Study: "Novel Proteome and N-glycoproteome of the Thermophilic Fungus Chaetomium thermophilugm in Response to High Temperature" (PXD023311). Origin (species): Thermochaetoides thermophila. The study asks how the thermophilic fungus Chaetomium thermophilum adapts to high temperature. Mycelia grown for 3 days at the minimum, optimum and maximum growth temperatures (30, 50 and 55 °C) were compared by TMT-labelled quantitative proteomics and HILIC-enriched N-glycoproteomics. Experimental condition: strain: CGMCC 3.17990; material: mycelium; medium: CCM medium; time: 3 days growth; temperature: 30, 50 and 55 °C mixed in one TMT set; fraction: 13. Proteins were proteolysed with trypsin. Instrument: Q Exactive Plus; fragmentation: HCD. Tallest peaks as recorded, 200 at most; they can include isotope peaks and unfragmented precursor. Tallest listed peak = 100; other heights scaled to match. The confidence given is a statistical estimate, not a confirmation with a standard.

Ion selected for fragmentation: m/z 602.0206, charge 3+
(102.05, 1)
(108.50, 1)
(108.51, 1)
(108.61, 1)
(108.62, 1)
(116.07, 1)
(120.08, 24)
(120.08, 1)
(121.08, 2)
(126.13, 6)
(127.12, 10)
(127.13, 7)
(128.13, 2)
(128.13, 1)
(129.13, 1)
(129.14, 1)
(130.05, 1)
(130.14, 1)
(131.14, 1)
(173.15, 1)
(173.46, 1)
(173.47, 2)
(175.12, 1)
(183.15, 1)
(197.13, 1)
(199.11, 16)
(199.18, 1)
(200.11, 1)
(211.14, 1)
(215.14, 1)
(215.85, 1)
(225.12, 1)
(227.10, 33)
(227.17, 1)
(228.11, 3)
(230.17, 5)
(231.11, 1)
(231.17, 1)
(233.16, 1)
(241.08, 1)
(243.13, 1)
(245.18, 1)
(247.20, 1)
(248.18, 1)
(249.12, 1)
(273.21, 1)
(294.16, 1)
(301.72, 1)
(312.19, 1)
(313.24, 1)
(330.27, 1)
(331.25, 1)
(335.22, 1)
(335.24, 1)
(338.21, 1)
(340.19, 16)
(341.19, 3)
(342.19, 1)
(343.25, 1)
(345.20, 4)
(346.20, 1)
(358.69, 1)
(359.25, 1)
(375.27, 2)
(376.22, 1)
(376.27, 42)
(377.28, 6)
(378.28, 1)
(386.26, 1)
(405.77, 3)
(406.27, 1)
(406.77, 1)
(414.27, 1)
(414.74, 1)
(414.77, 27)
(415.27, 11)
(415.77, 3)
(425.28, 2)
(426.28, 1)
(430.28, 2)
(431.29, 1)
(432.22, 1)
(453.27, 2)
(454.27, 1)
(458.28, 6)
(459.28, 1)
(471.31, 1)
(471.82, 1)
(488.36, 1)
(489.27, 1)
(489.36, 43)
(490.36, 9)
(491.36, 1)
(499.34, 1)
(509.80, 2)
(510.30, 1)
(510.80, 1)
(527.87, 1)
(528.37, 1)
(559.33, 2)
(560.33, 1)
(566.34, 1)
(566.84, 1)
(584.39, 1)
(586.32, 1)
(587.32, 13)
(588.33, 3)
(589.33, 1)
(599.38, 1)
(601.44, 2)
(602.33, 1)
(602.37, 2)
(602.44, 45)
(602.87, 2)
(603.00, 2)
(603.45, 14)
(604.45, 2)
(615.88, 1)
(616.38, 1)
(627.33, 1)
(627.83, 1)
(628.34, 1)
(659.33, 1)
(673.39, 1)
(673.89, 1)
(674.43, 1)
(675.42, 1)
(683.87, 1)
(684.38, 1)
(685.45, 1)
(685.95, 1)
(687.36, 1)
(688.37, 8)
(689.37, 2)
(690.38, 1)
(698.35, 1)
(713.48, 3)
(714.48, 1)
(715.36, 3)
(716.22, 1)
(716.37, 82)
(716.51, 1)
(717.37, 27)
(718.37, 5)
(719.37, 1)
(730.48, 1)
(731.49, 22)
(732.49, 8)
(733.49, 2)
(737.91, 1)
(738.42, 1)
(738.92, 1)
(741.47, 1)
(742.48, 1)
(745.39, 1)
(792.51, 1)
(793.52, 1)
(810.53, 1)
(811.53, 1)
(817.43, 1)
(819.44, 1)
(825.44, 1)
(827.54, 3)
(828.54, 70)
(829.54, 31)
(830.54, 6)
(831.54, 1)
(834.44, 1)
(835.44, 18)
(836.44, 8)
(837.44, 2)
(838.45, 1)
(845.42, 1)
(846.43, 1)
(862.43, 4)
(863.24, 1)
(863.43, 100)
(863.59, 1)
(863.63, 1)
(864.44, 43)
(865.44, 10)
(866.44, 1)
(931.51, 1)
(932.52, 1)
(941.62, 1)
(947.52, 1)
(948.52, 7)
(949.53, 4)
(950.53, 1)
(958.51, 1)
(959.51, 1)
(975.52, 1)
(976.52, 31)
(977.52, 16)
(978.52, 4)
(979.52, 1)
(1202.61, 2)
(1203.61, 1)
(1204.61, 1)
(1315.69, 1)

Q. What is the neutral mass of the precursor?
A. Computed: 1803.040 Da. Method: (m/z − 1.00728) × 3.

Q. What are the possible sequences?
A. {"[TMT6plex]-DIEEFIPELIK[TMT6plex]": "near certain"}

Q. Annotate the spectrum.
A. imm. E at 102.05; imm. F at 120.08; imm. F isotope at 121.08; tag reporter at 126.13; tag reporter at 127.12; tag reporter at 127.13; tag reporter at 128.13; tag reporter at 128.13; tag reporter at 129.13; tag reporter at 129.14; tag reporter at 130.14; tag reporter at 131.14; int IP-CO at 183.15; int PE-CO at 199.11; int LI-CO at 199.18; int PE-CO isotope at 200.11; int IP at 211.14; int IE-CO at 215.14; int IE-H2O at 225.12; int PE at 227.10; int LI at 227.17; int PE isotope at 228.11; whole tag at 230.17; whole tag isotope at 231.17; int IE at 243.13; y2²⁺ at 245.18; y3²⁺ at 301.72; int IPE at 340.19; int IPE isotope at 341.19; int IPE 2nd isotope at 342.19; b1 at 345.20; b1 isotope at 346.20; y1-NH3 at 359.25; y1 at 376.27; y1 isotope at 377.28; y1 2nd isotope at 378.28; y5-H2O²⁺ at 405.77; y5-H2O²⁺ isotope at 406.27; y5-H2O²⁺ 2nd isotope at 406.77; y5²⁺ at 414.77; y5²⁺ isotope at 415.27; y5²⁺ 2nd isotope at 415.77; a2 at 430.28; a2 isotope at 431.29; int IPEL at 453.27; int IPEL isotope at 454.27; b2 at 458.28; b2 isotope at 459.28; y6²⁺ at 471.31; y6²⁺ isotope at 471.82; y2 at 489.36; y2 isotope at 490.36; y2 2nd isotope at 491.36; a3 at 559.33; a3 isotope at 560.33; b3 at 587.32; b3 isotope at 588.33; b3 2nd isotope at 589.33; y9²⁺ at 673.89; a4 at 688.37; a4 isotope at 689.37; a4 2nd isotope at 690.38; b4-H2O at 698.35; y4-H2O at 713.48; y4-H2O isotope at 714.48; b4 at 716.37; b4 isotope at 717.37; b4 2nd isotope at 718.37; b4 3rd isotope at 719.37; y4 at 731.49; y4 isotope at 732.49; y4 2nd isotope at 733.49; y5-H2O at 810.53; y5-H2O isotope at 811.53; y5 at 828.54; y5 isotope at 829.54; y5 2nd isotope at 830.54; y5 3rd isotope at 831.54; a5 at 835.44; a5 isotope at 836.44; a5 2nd isotope at 837.44; a5 3rd isotope at 838.45; b5-H2O at 845.42; b5-H2O isotope at 846.43; b5 at 863.43; b5 isotope at 864.44; b5 2nd isotope at 865.44; b5 3rd isotope at 866.44; y6 at 941.62; a6 at 948.52; a6 isotope at 949.53; a6 2nd isotope at 950.53; b6-H2O at 958.51; b6-H2O isotope at 959.51; b6 at 976.52; b6 isotope at 977.52; b6 2nd isotope at 978.52; b6 3rd isotope at 979.52; b8 at 1202.61; b8 isotope at 1203.61; b8 2nd isotope at 1204.61; b9 at 1315.69

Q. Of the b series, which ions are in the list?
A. b1, b2, b3, b4, b5, b6, b8 and b9.